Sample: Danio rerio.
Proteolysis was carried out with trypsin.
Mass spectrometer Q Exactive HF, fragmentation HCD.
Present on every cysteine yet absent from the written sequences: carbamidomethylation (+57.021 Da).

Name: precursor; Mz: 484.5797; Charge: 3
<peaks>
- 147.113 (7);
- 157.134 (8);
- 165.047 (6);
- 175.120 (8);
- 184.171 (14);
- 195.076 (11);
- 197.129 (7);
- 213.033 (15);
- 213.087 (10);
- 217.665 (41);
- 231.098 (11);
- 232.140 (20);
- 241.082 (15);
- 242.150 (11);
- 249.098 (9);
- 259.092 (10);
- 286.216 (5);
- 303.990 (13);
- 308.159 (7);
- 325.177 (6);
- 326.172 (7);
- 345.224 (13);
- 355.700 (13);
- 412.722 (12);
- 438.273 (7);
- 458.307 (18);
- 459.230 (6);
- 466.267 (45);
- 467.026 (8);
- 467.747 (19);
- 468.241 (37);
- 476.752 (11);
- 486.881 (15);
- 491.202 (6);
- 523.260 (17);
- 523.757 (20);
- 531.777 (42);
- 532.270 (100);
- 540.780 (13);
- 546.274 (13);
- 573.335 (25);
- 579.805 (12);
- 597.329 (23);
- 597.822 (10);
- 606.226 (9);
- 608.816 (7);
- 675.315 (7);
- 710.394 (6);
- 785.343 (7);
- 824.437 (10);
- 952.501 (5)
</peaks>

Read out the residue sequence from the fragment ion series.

With a charge of 3+, the precursor at m/z 484.5797 amounts to 1450.717 Da as a neutral molecule.

y fragments, read from the C-terminus, starting with one water and one proton (19.018):
y1 175.120: +156.102 = R
y2 232.140: +57.020 = G
y3 345.224: +113.084 = L/I
y4 458.307: +113.083 = L/I
y5 573.335: +115.028 = D
y6 710.394: +137.059 = H
y7 824.437: +114.043 = N
y8 952.501: +128.064 = Q
What is left from the last y ion to MH+: 499.22 = unidentified residues

These singly charged ions give only part of the sequence: (499.22 Da)QNHDLLGR. L is written for L/I.

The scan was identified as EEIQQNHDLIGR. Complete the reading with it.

EEIQ weighs 499.228, for the gap of 499.22.
The peptide's calculated mass is 1450.716 Da.

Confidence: 0.99
Peaks accounted for: 532.270 y9-NH3++; 531.777 y9-H2O++; 468.241 y8-NH3++; 573.335 y5; 232.140 y2; 467.747 y8-H2O++; 458.307 y4; 241.082 b2-H2O; 355.700 y6++; 540.780 y9++; 345.224 y3; 412.722 y7++; 242.150 IQ internal; 231.098 a2; 476.752 y8++; 824.437 y7; 259.092 b2; 175.120 y1; 710.394 y6; 952.501 y8